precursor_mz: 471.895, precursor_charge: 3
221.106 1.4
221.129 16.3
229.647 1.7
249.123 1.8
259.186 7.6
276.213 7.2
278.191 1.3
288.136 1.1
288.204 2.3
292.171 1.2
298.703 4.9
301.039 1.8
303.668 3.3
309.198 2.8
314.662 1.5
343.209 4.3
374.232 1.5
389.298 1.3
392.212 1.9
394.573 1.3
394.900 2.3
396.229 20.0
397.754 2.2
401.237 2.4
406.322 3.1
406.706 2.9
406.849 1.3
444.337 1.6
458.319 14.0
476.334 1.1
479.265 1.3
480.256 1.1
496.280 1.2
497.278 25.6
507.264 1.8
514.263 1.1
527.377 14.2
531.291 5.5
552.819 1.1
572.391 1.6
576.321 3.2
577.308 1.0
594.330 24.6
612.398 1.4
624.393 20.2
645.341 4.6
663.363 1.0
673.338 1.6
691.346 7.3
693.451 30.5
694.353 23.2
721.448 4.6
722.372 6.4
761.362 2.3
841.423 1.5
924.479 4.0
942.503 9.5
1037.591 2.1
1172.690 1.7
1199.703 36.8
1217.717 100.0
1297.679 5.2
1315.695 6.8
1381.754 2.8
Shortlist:
- LR(+6)LS(ph)PS(ph)PTSQR(+6) (prob. 0.99)
Chemical formula: C40[13C]12H94N18O23P2; Monoisotopic mass: 1412.6617 Da; Bond coverage: 6 of 10; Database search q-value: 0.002; Organism: Homo sapiens; Measured neutral mass: 1412.663 Da
Fragment matches:
309.20,y2
396.23,y3
497.28,y4
594.33,y5
276.21,b2
389.30,b3
292.17,y2-NH3
479.27,y4-H2O
480.26,y4-NH3
576.32,y5-H2O
577.31,y5-NH3
259.19,b2-NH3
458.32,b4-H3PO4
278.19,b5-H3PO4++
722.37,b6-H3PO4

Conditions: Organism of origin: Homo sapiens. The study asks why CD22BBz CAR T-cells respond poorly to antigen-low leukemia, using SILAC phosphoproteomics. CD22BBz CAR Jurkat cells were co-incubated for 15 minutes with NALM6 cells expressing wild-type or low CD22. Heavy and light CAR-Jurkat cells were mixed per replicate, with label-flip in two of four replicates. Digestion protease: trypsin. Analysis was carried out on Q Exactive HF-X. Fragment peaks have been charge-reduced to 1+ wherever their charge could be determined.